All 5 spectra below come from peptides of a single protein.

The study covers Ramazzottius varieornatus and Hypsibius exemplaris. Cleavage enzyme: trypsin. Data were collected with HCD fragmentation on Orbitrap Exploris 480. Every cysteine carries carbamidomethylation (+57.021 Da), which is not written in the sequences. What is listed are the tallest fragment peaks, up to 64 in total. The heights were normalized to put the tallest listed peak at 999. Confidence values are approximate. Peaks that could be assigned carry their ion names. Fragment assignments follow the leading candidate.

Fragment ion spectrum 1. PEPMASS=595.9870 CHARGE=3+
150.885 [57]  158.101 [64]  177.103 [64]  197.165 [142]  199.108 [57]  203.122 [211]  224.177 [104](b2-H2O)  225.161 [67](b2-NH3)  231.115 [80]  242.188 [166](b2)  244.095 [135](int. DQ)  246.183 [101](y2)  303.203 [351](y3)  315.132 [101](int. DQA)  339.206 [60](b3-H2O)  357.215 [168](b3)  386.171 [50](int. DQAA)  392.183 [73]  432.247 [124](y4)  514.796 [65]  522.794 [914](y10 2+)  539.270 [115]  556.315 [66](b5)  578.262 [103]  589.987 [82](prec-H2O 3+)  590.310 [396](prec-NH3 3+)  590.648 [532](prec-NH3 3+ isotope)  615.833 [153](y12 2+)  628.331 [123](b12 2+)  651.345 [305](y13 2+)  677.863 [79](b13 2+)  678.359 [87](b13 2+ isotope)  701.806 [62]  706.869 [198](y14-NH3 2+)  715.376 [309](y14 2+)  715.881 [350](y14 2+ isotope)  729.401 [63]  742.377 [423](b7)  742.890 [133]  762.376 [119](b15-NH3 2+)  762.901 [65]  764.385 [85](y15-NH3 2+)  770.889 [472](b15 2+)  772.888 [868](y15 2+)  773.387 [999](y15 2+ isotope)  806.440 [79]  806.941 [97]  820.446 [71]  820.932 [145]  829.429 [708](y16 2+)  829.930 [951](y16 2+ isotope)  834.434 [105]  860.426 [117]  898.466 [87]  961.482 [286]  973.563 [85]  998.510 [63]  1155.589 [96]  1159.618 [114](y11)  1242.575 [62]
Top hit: KLDQAADAGRQTVEGVK
Probability correct: 99%

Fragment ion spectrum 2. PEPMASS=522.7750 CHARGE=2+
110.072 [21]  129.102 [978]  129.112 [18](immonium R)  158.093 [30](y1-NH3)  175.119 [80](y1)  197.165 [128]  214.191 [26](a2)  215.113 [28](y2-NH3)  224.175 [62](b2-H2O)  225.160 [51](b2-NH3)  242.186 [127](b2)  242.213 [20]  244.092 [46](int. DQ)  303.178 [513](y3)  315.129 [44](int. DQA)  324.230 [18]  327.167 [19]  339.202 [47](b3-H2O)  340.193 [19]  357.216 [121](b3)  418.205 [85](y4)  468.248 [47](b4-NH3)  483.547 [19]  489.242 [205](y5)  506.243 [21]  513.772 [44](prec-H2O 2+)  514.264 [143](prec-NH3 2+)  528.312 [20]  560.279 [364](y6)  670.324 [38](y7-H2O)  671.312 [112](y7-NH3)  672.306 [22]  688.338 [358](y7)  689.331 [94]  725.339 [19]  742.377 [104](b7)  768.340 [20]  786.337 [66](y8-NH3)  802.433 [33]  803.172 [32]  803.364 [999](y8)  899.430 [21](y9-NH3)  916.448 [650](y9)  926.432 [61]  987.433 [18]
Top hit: KLDQAADAGR
Probability correct: 99%

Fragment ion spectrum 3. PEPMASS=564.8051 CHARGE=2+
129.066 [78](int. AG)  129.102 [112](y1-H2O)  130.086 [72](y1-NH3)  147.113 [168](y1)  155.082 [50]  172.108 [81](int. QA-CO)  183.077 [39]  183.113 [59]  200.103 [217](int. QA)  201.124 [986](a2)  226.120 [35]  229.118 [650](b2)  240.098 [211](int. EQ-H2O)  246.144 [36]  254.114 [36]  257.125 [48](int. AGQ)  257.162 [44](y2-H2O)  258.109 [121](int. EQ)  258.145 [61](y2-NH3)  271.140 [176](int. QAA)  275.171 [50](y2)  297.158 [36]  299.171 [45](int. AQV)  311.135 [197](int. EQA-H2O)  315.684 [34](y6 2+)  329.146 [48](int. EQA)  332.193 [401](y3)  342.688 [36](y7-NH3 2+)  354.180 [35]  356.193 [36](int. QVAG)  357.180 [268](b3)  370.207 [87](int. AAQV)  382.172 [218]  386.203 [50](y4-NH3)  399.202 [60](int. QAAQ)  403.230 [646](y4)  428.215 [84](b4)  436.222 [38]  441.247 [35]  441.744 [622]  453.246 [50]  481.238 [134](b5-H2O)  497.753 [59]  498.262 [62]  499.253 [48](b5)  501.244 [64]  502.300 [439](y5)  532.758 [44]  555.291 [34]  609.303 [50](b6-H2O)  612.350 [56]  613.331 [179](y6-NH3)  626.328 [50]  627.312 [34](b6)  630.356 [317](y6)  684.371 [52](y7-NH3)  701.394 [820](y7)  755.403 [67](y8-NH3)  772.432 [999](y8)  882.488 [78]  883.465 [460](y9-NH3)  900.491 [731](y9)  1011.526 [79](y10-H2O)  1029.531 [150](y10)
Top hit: VEQAAQVAGQK
Probability correct: 99%

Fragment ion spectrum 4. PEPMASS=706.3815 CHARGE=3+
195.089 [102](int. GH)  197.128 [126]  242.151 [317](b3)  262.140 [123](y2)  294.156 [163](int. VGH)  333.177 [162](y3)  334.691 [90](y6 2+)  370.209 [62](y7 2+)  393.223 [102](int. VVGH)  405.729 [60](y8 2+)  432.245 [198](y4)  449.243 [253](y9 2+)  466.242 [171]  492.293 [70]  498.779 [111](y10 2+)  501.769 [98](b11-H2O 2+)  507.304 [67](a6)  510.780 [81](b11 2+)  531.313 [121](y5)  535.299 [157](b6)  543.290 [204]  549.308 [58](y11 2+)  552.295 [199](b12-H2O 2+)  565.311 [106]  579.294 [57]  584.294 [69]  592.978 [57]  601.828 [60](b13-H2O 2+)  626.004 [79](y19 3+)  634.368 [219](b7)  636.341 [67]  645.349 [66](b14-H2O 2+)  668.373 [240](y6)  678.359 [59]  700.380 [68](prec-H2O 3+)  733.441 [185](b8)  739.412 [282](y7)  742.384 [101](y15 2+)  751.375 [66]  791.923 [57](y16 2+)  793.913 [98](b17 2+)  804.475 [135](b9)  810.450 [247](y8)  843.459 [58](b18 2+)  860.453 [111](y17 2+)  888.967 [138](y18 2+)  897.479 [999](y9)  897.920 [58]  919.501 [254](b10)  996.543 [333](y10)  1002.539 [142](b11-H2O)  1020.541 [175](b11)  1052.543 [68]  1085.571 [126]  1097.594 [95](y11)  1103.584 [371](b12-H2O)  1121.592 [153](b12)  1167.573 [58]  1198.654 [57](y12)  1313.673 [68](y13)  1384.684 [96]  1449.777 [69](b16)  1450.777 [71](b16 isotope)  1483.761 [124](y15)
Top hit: AAVVGHVVADTTVSAAHVVADK
Probability correct: 99%

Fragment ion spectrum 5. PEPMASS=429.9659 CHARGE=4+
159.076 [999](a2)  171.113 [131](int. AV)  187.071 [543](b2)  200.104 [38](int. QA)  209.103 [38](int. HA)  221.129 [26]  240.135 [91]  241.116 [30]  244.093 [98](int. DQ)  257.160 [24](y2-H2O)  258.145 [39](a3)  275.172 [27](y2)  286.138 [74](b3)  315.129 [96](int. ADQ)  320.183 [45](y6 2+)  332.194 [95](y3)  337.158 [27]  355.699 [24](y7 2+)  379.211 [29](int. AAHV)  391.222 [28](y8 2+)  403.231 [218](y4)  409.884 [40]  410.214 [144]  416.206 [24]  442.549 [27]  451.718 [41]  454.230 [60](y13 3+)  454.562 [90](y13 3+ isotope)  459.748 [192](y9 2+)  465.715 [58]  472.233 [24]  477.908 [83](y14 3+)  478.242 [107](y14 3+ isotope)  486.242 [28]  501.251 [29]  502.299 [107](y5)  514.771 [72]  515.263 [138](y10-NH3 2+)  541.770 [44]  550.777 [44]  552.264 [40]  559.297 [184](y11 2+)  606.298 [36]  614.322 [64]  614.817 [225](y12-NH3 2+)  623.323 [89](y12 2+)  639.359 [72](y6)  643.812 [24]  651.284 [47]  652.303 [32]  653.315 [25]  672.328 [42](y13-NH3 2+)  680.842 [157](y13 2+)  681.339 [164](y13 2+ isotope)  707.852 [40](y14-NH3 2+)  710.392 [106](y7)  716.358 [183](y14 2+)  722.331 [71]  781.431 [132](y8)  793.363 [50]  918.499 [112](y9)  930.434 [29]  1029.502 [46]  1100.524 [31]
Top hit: DAVADQAQHAAHVAGQK
Probability correct: 99%

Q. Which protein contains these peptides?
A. LEA5 (RvY_18026-1, A0A1D1W653, Ramazzottius varieornatus).

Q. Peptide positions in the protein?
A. KLDQAADAGR (97-106), KLDQAADAGRQTVEGVK (97-113), AAVVGHVVADTTVSAAHVVADK (393-414), VEQAAQVAGQK (477-487), DAVADQAQHAAHVAGQK (522-538).

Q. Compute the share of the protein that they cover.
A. The peptides include 67 of the 657 residues of the protein (10%).